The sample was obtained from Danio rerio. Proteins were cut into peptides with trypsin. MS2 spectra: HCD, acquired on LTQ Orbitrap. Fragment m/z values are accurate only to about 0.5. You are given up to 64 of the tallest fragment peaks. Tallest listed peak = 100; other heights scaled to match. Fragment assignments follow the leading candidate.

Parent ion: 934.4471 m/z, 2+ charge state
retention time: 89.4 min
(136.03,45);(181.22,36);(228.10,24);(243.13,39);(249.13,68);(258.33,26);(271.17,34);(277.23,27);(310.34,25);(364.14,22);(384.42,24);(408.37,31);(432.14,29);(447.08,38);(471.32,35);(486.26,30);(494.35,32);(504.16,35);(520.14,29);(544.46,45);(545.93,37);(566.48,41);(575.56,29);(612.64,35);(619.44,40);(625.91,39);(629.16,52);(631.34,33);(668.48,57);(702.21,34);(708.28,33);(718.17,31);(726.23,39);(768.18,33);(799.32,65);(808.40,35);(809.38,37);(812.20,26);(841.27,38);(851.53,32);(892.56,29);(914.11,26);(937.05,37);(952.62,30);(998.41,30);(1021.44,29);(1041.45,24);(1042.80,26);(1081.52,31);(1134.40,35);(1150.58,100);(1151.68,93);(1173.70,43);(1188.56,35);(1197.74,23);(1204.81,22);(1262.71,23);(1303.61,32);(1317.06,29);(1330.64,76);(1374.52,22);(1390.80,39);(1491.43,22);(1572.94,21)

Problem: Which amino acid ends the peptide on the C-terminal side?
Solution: Residue: lysine (K).

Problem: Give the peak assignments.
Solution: {"310.34": "y2", "494.35": "y4", "799.32": "y7", "1041.45": "y9", "1188.56": "y10", "1303.61": "y11", "1390.80": "y12", "277.23": "b2", "364.14": "b3", "1374.52": "b12", "809.38": "b7-H2O", "249.13": "a2", "136.03": "Y immonium"}

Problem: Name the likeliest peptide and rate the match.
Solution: LYSNSDFNQYAAALYK
Reliability: 0.99

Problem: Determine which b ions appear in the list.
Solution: b2, b3 and b12.